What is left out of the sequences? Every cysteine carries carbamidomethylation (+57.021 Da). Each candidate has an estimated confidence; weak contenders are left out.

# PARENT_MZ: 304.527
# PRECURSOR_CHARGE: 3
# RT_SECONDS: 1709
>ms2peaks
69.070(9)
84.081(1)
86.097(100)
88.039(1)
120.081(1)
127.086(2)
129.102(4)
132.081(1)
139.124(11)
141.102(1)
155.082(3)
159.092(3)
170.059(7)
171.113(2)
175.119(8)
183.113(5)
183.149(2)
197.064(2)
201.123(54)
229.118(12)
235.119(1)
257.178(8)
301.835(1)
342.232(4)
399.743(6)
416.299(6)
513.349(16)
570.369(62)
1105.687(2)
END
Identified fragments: immonium K-NH3 at 84.08, immonium L/I at 86.10, immonium D at 88.04, internal-GP-CO at 127.09, internal-GP at 155.08, internal-LG at 171.11, y(1) at 175.12, a(2) at 201.12, b(2) at 229.12, y(4)²⁺ at 257.18, y(6)²⁺ at 342.23, y(7)²⁺ at 399.74, y(3) at 416.30, y(4) at 513.35, y(5) at 570.37
Putative peptide: IDLGPIKR (confident)
Mods: none; Elemental formula: C41H74N12O11; Share of listed intensity explained: 85%; Cleavages seen: 6 of 7; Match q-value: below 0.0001; Taxon: Sordaria macrospora; Observed mass: 910.559 Da; Residues whose order the peaks leave open: I6-K7

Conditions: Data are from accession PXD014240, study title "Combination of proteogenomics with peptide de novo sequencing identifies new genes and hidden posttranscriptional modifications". The sample was taken from Sordaria macrospora. Conditions of this sample: strain: R19027 (wild type); genotype: wild type; genome: PRJNA391581; material: mycelium; time: 7 days; medium: BMM liquid medium; method: trypsin digestion, pH 8. The digestion used trypsin.